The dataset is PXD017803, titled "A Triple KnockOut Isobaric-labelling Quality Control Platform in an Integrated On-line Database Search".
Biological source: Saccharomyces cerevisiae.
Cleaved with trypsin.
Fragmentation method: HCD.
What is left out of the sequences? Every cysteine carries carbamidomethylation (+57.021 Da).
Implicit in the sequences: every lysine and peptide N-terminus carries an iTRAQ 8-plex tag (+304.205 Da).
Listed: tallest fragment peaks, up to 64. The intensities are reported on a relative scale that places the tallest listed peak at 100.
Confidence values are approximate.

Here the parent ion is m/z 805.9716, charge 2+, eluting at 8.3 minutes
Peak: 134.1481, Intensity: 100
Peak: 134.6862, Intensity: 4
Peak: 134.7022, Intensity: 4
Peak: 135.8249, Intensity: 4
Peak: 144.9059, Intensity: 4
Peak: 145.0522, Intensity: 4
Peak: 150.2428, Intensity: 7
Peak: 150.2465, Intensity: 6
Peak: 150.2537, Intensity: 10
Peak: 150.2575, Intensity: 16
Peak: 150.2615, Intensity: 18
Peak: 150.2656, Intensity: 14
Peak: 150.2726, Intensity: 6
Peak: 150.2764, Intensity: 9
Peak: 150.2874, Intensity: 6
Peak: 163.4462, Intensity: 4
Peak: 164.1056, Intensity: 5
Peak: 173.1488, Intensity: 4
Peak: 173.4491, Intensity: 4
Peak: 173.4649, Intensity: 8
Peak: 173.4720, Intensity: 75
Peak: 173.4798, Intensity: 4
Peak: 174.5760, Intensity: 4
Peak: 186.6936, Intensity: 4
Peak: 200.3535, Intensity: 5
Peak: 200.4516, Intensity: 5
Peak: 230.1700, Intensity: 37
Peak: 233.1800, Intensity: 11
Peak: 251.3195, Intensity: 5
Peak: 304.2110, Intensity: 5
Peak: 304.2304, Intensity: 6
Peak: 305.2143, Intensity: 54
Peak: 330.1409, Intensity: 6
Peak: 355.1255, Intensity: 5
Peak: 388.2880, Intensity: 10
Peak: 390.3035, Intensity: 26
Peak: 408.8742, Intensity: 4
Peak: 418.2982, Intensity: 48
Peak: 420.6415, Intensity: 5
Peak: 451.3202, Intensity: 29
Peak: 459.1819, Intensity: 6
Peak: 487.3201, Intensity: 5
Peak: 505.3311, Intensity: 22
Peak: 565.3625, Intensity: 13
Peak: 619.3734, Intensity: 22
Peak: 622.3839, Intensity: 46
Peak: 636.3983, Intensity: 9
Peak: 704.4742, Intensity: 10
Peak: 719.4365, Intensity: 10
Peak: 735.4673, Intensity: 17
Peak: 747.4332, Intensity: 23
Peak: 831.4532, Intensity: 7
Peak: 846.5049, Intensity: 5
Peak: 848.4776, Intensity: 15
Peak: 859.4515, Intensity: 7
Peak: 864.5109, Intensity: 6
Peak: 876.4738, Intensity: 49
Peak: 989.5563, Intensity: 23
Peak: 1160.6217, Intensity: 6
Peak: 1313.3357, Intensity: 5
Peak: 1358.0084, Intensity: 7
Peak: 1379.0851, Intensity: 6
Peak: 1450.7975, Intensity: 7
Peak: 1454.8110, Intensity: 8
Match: LSNQEIGNK
Match probability: 99%
PTMs: only the fixed ones | Molecular formula: C55[13C]14H119N19[15N]2O22 | Monoisotopic mass: 1609.9249 Da | Intensity explained: 48% | Bond coverage: 8 of 8 | Protein match: Polyamine N-acetyltransferase 1 (PAA1, Q12447) | Position in protein: 131-139 | Species: Saccharomyces cerevisiae | Order not shown by the fragments: none
Peak identities:
Peak: 134.1481, Intensity: 100 <unassigned>
Peak: 134.6862, Intensity: 4 <unassigned>
Peak: 134.7022, Intensity: 4 <unassigned>
Peak: 135.8249, Intensity: 4 <unassigned>
Peak: 144.9059, Intensity: 4 <unassigned>
Peak: 145.0522, Intensity: 4 <unassigned>
Peak: 150.2428, Intensity: 7 <unassigned>
Peak: 150.2465, Intensity: 6 <unassigned>
Peak: 150.2537, Intensity: 10 <unassigned>
Peak: 150.2575, Intensity: 16 <unassigned>
Peak: 150.2615, Intensity: 18 <unassigned>
Peak: 150.2656, Intensity: 14 <unassigned>
Peak: 150.2726, Intensity: 6 <unassigned>
Peak: 150.2764, Intensity: 9 <unassigned>
Peak: 150.2874, Intensity: 6 <unassigned>
Peak: 163.4462, Intensity: 4 <unassigned>
Peak: 164.1056, Intensity: 5 <unassigned>
Peak: 173.1488, Intensity: 4 <unassigned>
Peak: 173.4491, Intensity: 4 <unassigned>
Peak: 173.4649, Intensity: 8 <unassigned>
Peak: 173.4720, Intensity: 75 <unassigned>
Peak: 173.4798, Intensity: 4 <unassigned>
Peak: 174.5760, Intensity: 4 <unassigned>
Peak: 186.6936, Intensity: 4 <unassigned>
Peak: 200.3535, Intensity: 5 <unassigned>
Peak: 200.4516, Intensity: 5 <unassigned>
Peak: 230.1700, Intensity: 37 <unassigned>
Peak: 233.1800, Intensity: 11 <unassigned>
Peak: 251.3195, Intensity: 5 <unassigned>
Peak: 304.2110, Intensity: 5 <unassigned>
Peak: 304.2304, Intensity: 6 <unassigned>
Peak: 305.2143, Intensity: 54 <whole tag>
Peak: 330.1409, Intensity: 6 <int. SNQ>
Peak: 355.1255, Intensity: 5 <unassigned>
Peak: 388.2880, Intensity: 10 <unassigned>
Peak: 390.3035, Intensity: 26 <a1>
Peak: 408.8742, Intensity: 4 <unassigned>
Peak: 418.2982, Intensity: 48 <b1>
Peak: 420.6415, Intensity: 5 <unassigned>
Peak: 451.3202, Intensity: 29 <y1>
Peak: 459.1819, Intensity: 6 <int. SNQE>
Peak: 487.3201, Intensity: 5 <b2-H2O>
Peak: 505.3311, Intensity: 22 <b2>
Peak: 565.3625, Intensity: 13 <y2>
Peak: 619.3734, Intensity: 22 <b3>
Peak: 622.3839, Intensity: 46 <y3>
Peak: 636.3983, Intensity: 9 <unassigned>
Peak: 704.4742, Intensity: 10 <unassigned>
Peak: 719.4365, Intensity: 10 <a4>
Peak: 735.4673, Intensity: 17 <y4>
Peak: 747.4332, Intensity: 23 <b4>
Peak: 831.4532, Intensity: 7 <unassigned>
Peak: 846.5049, Intensity: 5 <y5-H2O>
Peak: 848.4776, Intensity: 15 <a5>
Peak: 859.4515, Intensity: 7 <b5-NH3>
Peak: 864.5109, Intensity: 6 <y5>
Peak: 876.4738, Intensity: 49 <b5>
Peak: 989.5563, Intensity: 23 <b6>
Peak: 1160.6217, Intensity: 6 <b8>
Peak: 1313.3357, Intensity: 5 <unassigned>
Peak: 1358.0084, Intensity: 7 <unassigned>
Peak: 1379.0851, Intensity: 6 <unassigned>
Peak: 1450.7975, Intensity: 7 <unassigned>
Peak: 1454.8110, Intensity: 8 <unassigned>